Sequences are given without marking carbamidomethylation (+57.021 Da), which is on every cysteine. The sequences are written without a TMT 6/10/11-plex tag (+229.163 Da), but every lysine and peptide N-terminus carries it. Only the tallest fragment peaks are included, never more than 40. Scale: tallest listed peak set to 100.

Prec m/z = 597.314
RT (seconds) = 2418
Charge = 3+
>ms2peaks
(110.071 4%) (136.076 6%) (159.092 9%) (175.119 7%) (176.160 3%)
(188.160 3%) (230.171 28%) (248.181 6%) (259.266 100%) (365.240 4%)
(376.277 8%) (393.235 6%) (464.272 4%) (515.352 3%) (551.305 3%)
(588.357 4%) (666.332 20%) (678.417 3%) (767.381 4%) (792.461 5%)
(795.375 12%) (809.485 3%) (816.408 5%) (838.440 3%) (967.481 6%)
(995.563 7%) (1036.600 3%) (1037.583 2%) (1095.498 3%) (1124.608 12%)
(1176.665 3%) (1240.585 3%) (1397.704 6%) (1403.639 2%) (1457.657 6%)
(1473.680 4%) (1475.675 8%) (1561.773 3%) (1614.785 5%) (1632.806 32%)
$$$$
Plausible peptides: {"YASDEWNYKR": "firm, 99%"}
Elemental formula: C76[13C]8H122N18[15N]2O23; Share of listed intensity explained: 40%; Bonds covered: 8 of 9; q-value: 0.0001; Protein match: Octanoyltransferase LipM (lipM, P54511); Location: 269-278
Peaks accounted for:
* 175.119 = y1
* 809.485 = y4
* 995.563 = y5
* 1124.608 = y6
* 1397.704 = y9
* 393.235 = b1
* 464.272 = b2
* 551.305 = b3
* 666.332 = b4
* 795.375 = b5
* 1095.498 = b7
* 515.352 = y2-NH3
* 678.417 = y3-NH3
* 792.461 = y4-NH3
* 365.240 = a1
* 767.381 = a5
* 136.076 = Y immonium
* 159.092 = W immonium
* 230.171 = intact tag

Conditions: Species: Bacillus subtilis PY79. The sample: strain: PY79; material: mature spores; extract: high pH reversed-phase peptide fraction; fraction: 4. Proteins were subjected to digestion with trypsin. Instrument of acquisition: Orbitrap Fusion.